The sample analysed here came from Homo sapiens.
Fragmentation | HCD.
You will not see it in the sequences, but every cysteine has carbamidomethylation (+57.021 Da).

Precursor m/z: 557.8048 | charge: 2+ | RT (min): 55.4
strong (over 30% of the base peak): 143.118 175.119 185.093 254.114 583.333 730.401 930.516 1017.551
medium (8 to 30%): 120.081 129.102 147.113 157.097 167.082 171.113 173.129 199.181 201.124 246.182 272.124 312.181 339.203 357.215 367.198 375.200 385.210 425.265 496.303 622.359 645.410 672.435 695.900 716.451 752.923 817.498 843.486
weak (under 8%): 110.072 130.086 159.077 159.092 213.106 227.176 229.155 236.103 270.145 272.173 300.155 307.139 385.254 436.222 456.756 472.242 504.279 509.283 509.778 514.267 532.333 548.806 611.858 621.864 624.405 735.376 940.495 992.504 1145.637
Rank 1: PSSLFSALHR [secure, 99%]
PTMs: none; Molecular formula: C50H79N15O14; Monoisotopic mass: 1113.5931 Da; Precursor mass error: +1.8 ppm; Explained intensity: 70%; Neutral mass: 1113.595 Da; Stretches of unproven order: none
Ions assigned:
110.072 → imm H
120.081 → imm F
157.097 → a2
159.077 → internal SA
167.082 → b2-H2O
173.129 → internal SL-CO
175.119 → y1
185.093 → b2
201.124 → internal SL
254.114 → b3-H2O
272.124 → b3
312.181 → y2
357.215 → a4
367.198 → b4-H2O
385.210 → b4
425.265 → y3
456.756 → y8-H2O(2+)
496.303 → y4
509.283 → y9(2+)
514.267 → b5-H2O
548.806 → parent-H2O(2+)
583.333 → y5
730.401 → y6
843.486 → y7
930.516 → y8
940.495 → b9
1017.551 → y9